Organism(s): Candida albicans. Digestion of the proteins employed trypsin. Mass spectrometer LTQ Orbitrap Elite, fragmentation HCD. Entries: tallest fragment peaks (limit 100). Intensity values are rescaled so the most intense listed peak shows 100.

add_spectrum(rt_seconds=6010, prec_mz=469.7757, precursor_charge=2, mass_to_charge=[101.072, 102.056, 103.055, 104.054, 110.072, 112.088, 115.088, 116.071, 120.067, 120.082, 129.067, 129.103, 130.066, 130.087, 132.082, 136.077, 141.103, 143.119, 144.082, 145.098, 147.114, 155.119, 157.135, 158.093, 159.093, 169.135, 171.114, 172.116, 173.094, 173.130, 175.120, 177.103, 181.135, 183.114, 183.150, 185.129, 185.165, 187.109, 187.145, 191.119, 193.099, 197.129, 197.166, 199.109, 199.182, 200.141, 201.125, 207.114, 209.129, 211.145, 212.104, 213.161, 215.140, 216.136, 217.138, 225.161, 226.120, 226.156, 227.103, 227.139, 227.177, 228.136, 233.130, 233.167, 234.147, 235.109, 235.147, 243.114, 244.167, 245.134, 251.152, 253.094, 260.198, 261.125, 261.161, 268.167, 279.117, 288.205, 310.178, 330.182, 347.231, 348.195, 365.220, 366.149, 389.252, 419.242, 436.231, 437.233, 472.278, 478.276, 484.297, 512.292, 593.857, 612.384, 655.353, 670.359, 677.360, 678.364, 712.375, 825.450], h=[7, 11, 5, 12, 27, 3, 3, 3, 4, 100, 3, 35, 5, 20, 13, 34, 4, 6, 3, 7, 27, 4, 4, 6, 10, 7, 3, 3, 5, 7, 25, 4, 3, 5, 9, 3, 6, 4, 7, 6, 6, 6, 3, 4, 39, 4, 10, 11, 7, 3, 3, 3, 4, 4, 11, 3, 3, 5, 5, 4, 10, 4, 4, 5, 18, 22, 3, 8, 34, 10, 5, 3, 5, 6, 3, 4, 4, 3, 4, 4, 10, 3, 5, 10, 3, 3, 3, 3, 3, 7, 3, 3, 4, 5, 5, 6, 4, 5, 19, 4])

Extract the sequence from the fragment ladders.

The 2+ precursor ion, m/z 469.7757, has neutral mass 937.537 Da.

The y ions, taken from the C-terminus, build up from water plus a proton (19.018):
y1 147.114: +128.096 = K
y2 234.147: +87.033 = S
y3 347.231: +113.084 = L/I
y4 478.276: +131.045 = M
y6 712.375: +234.099 = a gap (could be A + Y, or F + S, or H + P, in either order)
y7 825.450: +113.075 = L/I
Going from the last y ion to the whole peptide (MH+): 113.09 = L/I

What the steps support is LL{234.099}MLSK; they leave the rest open. L is written for L/I.

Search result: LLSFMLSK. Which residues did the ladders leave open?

Gap 234.099 -> SF (234.100)
Calculated mass 937.531 Da; observed 937.537 Da.

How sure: 0.99
Ion assignments:
  147.114 y1
  234.147 y2
  347.231 y3
  478.276 y4
  712.375 y6
  825.450 y7
  227.177 b2
  129.103 y1-H2O
  130.087 y1-NH3
  216.136 y2-H2O
  199.182 a2
  330.182 LSF-H2O internal
  348.195 LSF internal
  366.149 SFM internal
  104.054 immonium M
  120.082 immonium F
  235.147 y2 isotope